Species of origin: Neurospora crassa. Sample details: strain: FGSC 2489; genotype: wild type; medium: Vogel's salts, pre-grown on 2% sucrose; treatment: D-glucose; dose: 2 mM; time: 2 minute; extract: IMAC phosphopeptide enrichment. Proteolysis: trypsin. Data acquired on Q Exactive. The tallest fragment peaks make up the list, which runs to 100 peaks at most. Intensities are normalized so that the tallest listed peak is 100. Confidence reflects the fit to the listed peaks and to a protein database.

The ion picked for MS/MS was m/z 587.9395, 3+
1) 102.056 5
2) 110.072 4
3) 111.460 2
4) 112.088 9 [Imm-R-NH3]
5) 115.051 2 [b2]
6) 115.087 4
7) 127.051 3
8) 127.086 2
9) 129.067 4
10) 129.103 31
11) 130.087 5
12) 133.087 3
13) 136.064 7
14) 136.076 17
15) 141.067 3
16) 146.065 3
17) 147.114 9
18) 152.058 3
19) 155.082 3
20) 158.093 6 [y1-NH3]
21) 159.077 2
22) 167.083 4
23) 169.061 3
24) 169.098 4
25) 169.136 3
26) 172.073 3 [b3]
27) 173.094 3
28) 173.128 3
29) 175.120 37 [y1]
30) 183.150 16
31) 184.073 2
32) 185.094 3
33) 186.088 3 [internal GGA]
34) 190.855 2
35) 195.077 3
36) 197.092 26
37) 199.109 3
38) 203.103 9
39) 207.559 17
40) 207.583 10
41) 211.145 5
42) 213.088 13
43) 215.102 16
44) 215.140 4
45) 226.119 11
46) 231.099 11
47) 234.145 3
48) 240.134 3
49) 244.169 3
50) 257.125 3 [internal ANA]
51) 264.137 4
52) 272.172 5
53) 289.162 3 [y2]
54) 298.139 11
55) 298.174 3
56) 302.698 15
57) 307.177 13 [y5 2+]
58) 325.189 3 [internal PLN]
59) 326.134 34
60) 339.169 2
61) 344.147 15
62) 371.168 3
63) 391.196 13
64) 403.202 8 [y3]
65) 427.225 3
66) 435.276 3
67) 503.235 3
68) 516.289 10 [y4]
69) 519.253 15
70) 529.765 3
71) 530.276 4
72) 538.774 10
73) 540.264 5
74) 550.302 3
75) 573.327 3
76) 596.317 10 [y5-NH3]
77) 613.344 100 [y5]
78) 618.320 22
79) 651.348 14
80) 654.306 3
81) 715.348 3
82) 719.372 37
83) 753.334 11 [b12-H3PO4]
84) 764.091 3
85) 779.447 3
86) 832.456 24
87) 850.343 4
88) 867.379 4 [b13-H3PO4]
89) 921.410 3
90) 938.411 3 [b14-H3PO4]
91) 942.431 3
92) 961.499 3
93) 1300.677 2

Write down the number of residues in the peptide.
Length: 20 residues.

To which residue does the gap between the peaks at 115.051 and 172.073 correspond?
The gap comes to 57.022. The residue that fits is glycine (G), residue mass 57.021.

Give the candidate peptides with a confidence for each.
GGGGGGGS[+79.9663]VGGANALPLNNR - 99%

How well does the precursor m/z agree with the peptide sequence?
The deviation from the calculated m/z of 587.9391 is +0.6 ppm.

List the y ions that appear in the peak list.
y1, y2, y3, y4 and y5.

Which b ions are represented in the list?
b2 and b3.